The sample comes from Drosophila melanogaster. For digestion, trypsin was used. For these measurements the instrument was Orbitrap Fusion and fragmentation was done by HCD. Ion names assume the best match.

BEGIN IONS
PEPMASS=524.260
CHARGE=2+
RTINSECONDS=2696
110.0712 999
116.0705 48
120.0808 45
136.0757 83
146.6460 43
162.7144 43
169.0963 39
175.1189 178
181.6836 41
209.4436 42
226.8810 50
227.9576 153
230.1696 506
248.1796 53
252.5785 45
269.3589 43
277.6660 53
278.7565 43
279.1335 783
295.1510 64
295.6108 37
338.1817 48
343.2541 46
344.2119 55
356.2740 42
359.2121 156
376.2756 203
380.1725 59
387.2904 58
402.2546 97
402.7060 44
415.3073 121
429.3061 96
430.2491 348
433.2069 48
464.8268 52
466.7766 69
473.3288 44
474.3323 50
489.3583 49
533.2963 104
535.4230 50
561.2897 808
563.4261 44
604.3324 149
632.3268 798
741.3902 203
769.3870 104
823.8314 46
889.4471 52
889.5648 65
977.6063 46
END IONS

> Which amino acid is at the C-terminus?
That is tyrosine (Y).

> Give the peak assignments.
110.0712,immonium H
136.0757,immonium Y
230.1696,intact tag
279.1335,y2
359.2121,b1
402.2546,a2
430.2491,b2
533.2963,a3
561.2897,b3
604.3324,a4
632.3268,b4
741.3902,a5
769.3870,b5

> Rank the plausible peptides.
[+229.1629]-EAMAHPY
Certainty: probable
Not ruled out: none

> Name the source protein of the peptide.
Casein kinase II subunit alpha (CkIIalpha, P08181), residues 315 to 321.

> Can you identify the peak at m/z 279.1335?
Peak m/z 279.1335 -> y2: the last 2 residues (PY), charge 1+.